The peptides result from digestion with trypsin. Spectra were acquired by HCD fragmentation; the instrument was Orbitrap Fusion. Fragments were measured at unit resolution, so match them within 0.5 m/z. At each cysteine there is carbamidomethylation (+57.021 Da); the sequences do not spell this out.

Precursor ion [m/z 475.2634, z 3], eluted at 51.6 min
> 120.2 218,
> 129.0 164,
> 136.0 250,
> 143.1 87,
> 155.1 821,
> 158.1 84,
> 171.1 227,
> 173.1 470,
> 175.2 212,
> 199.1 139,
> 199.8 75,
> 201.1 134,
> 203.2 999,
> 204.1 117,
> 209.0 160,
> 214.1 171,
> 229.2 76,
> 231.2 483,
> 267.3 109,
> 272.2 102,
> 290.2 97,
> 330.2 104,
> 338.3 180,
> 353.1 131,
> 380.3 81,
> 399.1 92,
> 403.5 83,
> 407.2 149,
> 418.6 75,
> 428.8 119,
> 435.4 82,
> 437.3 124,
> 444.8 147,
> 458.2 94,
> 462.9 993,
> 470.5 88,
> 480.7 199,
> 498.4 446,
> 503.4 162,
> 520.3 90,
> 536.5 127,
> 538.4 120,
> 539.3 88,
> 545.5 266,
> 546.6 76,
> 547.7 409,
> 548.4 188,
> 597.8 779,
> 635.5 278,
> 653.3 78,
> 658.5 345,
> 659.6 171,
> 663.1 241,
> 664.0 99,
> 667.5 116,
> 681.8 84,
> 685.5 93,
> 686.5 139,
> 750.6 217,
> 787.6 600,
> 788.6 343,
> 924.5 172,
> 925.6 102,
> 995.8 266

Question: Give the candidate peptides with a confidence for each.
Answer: VMVVAHELGLAER (99%)

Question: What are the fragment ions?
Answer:
  175.2 y1
  545.5 y5
  658.5 y6
  787.6 y7
  924.5 y8
  462.9 y8++
  995.8 y9
  498.4 y9++
  547.7 y10++
  597.8 y11++
  663.1 y12++
  231.2 b2
  330.2 b3
  203.2 a2
  546.6 y5 isotope
  659.6 y6 isotope
  788.6 y7 isotope
  925.6 y8 isotope

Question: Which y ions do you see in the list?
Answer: y1, y5, y6, y7, y8, y9, y10, y11 and y12.

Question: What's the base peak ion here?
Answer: That's a2 at m/z 203.2, in other words the first 2 residues (VM), charge 1+, minus CO.

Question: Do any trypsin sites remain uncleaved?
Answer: No missed sites.

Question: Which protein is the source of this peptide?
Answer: Putative glutathione S-transferase (TK0001_2255, A0A2N9ANB3), residues 15 to 27.